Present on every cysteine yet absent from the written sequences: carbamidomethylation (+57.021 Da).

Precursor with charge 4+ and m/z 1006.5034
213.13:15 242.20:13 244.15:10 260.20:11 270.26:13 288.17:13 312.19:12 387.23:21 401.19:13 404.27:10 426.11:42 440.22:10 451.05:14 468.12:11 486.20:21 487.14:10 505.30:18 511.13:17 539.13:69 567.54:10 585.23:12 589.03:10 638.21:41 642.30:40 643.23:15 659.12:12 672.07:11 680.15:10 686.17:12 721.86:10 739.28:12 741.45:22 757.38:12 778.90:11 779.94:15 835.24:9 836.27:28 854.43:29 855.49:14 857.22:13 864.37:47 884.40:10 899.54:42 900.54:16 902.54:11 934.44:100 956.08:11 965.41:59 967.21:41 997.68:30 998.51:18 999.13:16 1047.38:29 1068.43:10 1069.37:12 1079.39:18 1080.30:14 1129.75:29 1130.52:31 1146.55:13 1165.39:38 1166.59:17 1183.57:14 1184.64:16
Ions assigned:
ion	m/z
y4	404.27
y5 +T	505.30
y6 +H	642.30
y7 +V	741.45
y8 +L	854.43
y11 +DTL	1183.57
y14^2 +AGM	721.86
y15^2 +N	778.90
y17^2 +GI	864.37
y18^2 +A	899.54
y19^2 +M	965.41
y22^2 +TDI	1129.75
y23^2 +A	1165.39
b2 +VL	213.13
b3 +G	270.26
b5 +TD	486.20
b6 +V	585.23
b9 +SET	902.54
b11 +LM	1146.55
b9-H2O	884.40
a3	242.20
y6 M+1	643.23
y8 M+1	855.49
Sequence: VLGTDVSETLMVGDNYATDIMAGINAGMDTLLVHTGVTK [99%]
PTMs: none; Monoisotopic mass: 4021.9687 Da; Precursor mass error: +3.9 ppm; Explained intensity: 38%; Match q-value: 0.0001; Measured neutral mass: 4021.984 Da

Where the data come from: The sample analysed here came from Bacillus subtilis subsp. subtilis NCIB 3610 = ATCC 6051 = DSM 10. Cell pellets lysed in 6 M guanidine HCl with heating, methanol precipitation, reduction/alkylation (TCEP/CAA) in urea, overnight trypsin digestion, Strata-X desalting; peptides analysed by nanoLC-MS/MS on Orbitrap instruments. Experimental condition: strain: NCIB 3610; material: pellicle biofilm cells; time: 28 h. Peptides were generated by digestion with trypsin. Dissociation method: HCD. Fragment masses are of low resolution, good to about 0.5 m/z.